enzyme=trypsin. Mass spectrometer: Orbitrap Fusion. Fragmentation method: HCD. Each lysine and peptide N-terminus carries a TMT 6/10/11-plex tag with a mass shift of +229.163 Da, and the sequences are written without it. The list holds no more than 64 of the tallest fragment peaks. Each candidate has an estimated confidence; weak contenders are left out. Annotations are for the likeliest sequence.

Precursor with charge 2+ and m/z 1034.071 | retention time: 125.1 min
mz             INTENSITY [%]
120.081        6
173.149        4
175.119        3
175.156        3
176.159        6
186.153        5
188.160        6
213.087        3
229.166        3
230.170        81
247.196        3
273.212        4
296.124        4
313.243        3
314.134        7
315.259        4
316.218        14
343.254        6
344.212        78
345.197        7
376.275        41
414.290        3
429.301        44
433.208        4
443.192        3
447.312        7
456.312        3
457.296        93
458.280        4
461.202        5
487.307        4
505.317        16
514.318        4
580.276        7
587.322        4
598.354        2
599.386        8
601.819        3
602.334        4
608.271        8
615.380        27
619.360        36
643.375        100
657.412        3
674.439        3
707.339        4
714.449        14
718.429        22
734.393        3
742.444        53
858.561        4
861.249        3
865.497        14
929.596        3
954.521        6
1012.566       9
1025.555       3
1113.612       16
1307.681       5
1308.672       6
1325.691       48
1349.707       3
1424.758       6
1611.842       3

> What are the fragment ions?
376.275: y1 +K
505.317: y2 +E
619.360: y3 +N
718.429: y4 +V
865.497: y5 +F
1012.566: y6 +F
1113.612: y7 +T
1325.691: y9 +PD
1424.758: y10 +V
344.212: b1 +N
457.296: b2 +I
643.375: b3 +W
742.444: b4 +V
954.521: b6 +PD
1349.707: b9 +TFF
487.307: y2-H2O
602.334: y3-NH3
1307.681: y9-H2O
1308.672: y9-NH3
316.218: a1
429.301: a2
615.380: a3
714.449: a4
1025.555: p-NH3^2+
213.087: internal PD
296.124: internal PDT-H2O
314.134: internal PDT
461.202: internal PDTF
608.271: internal PDTFF
707.339: internal PDTFFV
120.081: imm(F)
230.170: tag ion

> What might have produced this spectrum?
NIWVPDTFFVNEK, 99%

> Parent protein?
Gamma-aminobutyric acid receptor subunit beta (Rdl, P25123), residues 139 to 151 (not unique: other genes encoding it, 4).

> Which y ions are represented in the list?
y1, y2, y3, y4, y5, y6, y7, y9 and y10.

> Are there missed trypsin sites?
None present.